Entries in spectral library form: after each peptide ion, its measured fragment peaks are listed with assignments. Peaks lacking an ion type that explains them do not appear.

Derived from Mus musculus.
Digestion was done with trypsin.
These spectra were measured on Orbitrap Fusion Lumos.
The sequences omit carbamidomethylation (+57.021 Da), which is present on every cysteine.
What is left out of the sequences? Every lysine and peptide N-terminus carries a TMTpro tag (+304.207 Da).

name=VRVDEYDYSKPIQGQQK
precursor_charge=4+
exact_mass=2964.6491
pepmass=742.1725
Product m/z|I|Ion
101.07|254|immonium Q
136.08|344|immonium Y
183.15|452|int. PI-CO
186.09|120|int. QG
211.15|123|int. PI
280.70|168|b2++
305.22|705|cleaved tag
339.20|147|int. PIQ
387.74|741|b4++
404.29|104|b1
451.32|817|y1
543.36|137|b2-NH3
561.37|121|y2-H2O
562.36|221|y2-NH3
579.38|487|y2
591.31|971|b7++
622.01|376|b10+++
642.43|126|b3-NH3
692.06|104|b12+++
716.36|160|b9++
747.44|137|y4-NH3
757.46|169|b4-NH3
764.46|977|y4
774.48|442|b4
875.50|304|y5-NH3
886.50|172|b5-NH3
892.52|332|y5
903.52|195|b5
923.50|110|b10-H2O++
932.51|626|b10++
1005.60|100|y6
1085.64|132|y7-NH3
1101.62|99|b13++
1102.65|541|y7
1164.60|159|b7-NH3
1181.62|1000|b7
1344.70|118|b8
1431.69|316|b9
Estimated confidence: firm